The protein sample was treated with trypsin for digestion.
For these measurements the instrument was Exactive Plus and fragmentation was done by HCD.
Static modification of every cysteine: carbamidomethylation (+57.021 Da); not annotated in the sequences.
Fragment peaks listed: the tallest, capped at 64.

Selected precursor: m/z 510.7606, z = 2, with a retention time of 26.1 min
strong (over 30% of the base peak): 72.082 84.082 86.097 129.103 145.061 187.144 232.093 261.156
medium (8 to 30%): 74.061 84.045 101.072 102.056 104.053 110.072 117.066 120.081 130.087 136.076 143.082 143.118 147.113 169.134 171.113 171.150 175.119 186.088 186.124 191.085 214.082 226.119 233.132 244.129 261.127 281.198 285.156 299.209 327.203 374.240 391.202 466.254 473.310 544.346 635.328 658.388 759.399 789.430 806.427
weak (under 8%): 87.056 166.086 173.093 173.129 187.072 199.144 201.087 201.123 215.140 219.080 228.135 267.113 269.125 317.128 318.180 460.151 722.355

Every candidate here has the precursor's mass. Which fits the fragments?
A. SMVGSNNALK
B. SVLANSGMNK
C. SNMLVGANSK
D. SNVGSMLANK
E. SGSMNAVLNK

E fits best. For the b and y ions, the match counts are 2 for A, 2 for B, 1 for C, 2 for D and 9 for E.

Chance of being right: 0.99
Peak assignments: imm V = 72.082, imm K-NH3 = 84.082, imm L/I = 86.097, imm N = 87.056, imm M = 104.053, a2 = 117.066, y1-H2O = 129.103, y1-NH3 = 130.087, int(AV-CO) = 143.118, b2 = 145.061, y1 = 147.113, int(AV) = 171.113, int(NA) = 186.088, int(SM-CO) = 191.085, b3-H2O = 214.082, int(SM) = 219.080, int(LN) = 228.135, b3 = 232.093, y2-NH3 = 244.129, y2 = 261.156, int(NAV) = 285.156, int(MNA) = 317.128, int(VLN) = 327.203, y3 = 374.240, b5-NH3 = 460.151, y4 = 473.310, y5 = 544.346, y6 = 658.388, y7 = 789.430